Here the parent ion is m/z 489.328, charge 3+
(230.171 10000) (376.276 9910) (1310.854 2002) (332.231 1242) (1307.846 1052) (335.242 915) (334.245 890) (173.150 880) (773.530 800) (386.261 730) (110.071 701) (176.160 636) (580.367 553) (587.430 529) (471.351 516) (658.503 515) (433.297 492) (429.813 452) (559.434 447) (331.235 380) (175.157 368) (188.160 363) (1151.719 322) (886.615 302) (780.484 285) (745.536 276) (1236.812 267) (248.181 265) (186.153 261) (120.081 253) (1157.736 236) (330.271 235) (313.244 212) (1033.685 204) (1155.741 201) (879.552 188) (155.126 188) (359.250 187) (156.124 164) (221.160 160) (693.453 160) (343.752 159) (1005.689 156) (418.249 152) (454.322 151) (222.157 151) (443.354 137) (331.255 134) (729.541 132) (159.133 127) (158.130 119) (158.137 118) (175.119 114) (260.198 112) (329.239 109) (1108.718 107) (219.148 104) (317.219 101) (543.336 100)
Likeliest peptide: (tmt)-K(tmt)VSLFGK(tmt)
How sure: confident
Monoisotopic mass: 1464.9637 Da | Cleavages seen: 6 of 6 | Source protein: Kinetochore protein NDC80 homolog (NDC80, O14777) | Taxon: Homo sapiens | Order taken from the database: none
Marked peaks: {"imm. F": 120.081, "intact tag": 230.171, "b_2-NH3^2+": 335.242, "b_2^2+": 343.752, "y_1-NH3": 359.250, "y_1": 376.276, "y_2": 433.297, "a_1": 559.434, "y_3": 580.367, "b_1": 587.430, "a_2": 658.503, "y_4": 693.453, "a_3": 745.536, "b_3": 773.530, "y_5": 780.484, "y_6": 879.552, "b_4": 886.615, "a_5": 1005.689, "b_5": 1033.685}

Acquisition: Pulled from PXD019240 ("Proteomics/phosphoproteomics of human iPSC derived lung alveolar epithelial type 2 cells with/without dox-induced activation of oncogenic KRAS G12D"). The sample was prepared from Homo sapiens. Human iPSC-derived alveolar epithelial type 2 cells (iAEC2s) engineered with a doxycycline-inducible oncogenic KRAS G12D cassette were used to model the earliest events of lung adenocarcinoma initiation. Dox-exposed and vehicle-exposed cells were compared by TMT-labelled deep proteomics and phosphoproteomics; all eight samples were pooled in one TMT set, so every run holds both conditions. The digestion used trypsin. Mass spectrometer: Q Exactive HF-X. Charge deconvolution was applied to those fragments whose charge was readable.